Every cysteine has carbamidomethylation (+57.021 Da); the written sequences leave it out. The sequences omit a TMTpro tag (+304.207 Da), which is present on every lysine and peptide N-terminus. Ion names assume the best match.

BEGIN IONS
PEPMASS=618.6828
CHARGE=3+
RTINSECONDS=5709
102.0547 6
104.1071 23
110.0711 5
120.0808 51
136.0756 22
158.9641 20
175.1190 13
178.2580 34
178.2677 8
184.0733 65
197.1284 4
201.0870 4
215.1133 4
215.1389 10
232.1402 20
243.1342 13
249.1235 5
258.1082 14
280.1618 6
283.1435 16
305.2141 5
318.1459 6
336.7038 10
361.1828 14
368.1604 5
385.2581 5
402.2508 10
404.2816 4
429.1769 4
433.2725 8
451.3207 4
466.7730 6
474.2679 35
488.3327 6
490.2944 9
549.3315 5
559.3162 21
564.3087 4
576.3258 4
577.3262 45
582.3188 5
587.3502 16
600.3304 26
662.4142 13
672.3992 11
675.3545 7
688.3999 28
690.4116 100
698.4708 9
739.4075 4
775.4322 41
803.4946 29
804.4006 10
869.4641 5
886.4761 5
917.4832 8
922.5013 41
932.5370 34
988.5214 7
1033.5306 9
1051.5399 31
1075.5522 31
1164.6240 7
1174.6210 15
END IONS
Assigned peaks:
175.1190 y1 +R
232.1402 y2 +G
361.1828 y3 +E
474.2679 y4 +L
587.3502 y5 +I
688.3999 y6 +T
775.4322 y7 +S
922.5013 y8 +F
1051.5399 y9 +E
1164.6240 y10 +I
433.2725 b1 +Q
490.2944 b2 +G
577.3262 b3 +S
690.4116 b4 +L
803.4946 b5 +I
932.5370 b6 +E
215.1133 y2-17
1033.5306 y9-18
559.3162 b3-18
672.3992 b4-18
549.3315 a3
662.4142 a4
197.1284 internal TI-18
215.1389 internal TI
243.1342 internal IE
102.0547 immonium E
120.0808 immonium F
305.2141 cleaved tag
Best candidate: QGSLIEFSTILEGR - 99%
Elemental formula: C76[13C]7H137N19[15N]2O26; Explained intensity: 60%; From protein: Wolframin (Wfs1, P56695); Location: 819-832

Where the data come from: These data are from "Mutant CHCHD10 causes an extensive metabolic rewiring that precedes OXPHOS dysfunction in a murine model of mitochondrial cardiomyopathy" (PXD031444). The biological source of the sample is Mus musculus. Conditions of this sample: material: heart. The protease used was trypsin. Note that the data were acquired on Orbitrap Fusion Lumos with HCD fragmentation.